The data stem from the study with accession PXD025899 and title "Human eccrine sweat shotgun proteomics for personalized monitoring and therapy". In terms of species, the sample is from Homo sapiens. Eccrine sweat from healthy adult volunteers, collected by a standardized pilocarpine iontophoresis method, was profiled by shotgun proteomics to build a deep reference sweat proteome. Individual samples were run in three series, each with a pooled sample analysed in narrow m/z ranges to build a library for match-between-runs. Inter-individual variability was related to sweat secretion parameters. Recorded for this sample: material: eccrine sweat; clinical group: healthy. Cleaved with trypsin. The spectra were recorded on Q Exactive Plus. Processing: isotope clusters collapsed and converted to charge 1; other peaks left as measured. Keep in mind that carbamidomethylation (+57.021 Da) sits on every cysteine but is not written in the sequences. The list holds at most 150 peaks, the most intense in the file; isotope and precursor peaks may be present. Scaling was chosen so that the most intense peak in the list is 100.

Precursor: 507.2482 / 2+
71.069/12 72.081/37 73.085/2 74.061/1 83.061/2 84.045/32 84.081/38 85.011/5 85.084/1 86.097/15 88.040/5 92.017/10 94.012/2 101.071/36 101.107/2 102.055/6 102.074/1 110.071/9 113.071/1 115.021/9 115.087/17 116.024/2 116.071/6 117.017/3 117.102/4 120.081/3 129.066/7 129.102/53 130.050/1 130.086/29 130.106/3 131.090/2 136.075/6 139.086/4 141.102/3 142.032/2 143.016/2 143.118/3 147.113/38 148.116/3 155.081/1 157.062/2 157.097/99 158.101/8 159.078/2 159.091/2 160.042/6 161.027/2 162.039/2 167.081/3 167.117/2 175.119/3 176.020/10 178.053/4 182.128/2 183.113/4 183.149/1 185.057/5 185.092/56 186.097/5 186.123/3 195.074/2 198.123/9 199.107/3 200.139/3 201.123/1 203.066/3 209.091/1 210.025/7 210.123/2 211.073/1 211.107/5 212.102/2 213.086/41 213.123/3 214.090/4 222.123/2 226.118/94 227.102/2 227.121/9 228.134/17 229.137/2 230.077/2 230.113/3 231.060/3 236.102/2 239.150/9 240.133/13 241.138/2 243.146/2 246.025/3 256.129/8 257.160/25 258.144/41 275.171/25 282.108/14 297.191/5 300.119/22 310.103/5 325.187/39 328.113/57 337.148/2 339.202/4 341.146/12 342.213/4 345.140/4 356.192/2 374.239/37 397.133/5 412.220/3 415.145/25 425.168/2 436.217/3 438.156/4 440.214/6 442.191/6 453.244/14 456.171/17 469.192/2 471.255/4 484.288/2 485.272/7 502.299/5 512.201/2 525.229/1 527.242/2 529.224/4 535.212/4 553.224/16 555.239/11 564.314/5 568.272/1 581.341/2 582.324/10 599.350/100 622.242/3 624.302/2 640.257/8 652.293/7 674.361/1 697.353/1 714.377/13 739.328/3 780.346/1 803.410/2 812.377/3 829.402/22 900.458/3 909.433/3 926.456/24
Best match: SPDDPQVQK
Estimated confidence: firm
Chemical formula: C42H68N12O17 | Calculated monoisotopic mass: 1012.4825 Da | Precursor mass error: -0.7 ppm | Share of listed intensity explained: 78% | Observed mass: 1012.482 Da | Specificity: one end was not made by the enzyme | Order not shown by the fragments: none
Annotated peaks: Imm-V (72.081); Imm-V M+1 (73.085); Imm-Q-NH3 (84.045); Imm-K-NH3 (84.081); Imm-K-NH3 M+1 (85.084); Imm-D (88.040); Imm-Q (101.071); Imm-K (101.107); Imm-Q M+1 (102.074); y1-H2O (129.102); y1-NH3 (130.086); y1-H2O M+1 (130.106); y1-NH3 M+1 (131.090); y1 (147.113); y1 M+1 (148.116); a2 (157.097); a2 M+1 (158.101); b2-H2O (167.081); b2 (185.092); b2 M+1 (186.097); PQ-CO internal (198.123); QV-CO internal (200.139); DD-CO internal (203.066); PD internal (213.086); PD internal M+1 (214.090); PQ internal (226.118); PQ internal M+1 (227.121); QV internal (228.134); QV internal M+1 (229.137); DD internal (231.060); y2-H2O (257.160); y2-NH3 (258.144); y2 (275.171); b3-H2O (282.108); b3 (300.119); PQV internal (325.187); PDD internal (328.113); DPQ internal (341.146); QVQ internal (356.192); y3 (374.239); b4-H2O (397.133); b4 (415.145); PDDP internal (425.168); DPQV internal (440.214); PQVQ internal (453.244); DDPQ internal (456.171); y4-H2O (484.288); y4-NH3 (485.272); y4 (502.299); b5 (512.201); PDDPQ internal (553.224); y5-NH3 (582.324); y5 (599.350); b6-H2O (622.242); b6 (640.257); PDDPQV internal (652.293); y6-NH3 (697.353); y6 (714.377); b7 (739.328); y7-NH3 (812.377); y7 (829.402); y8-NH3 (909.433); y8 (926.456)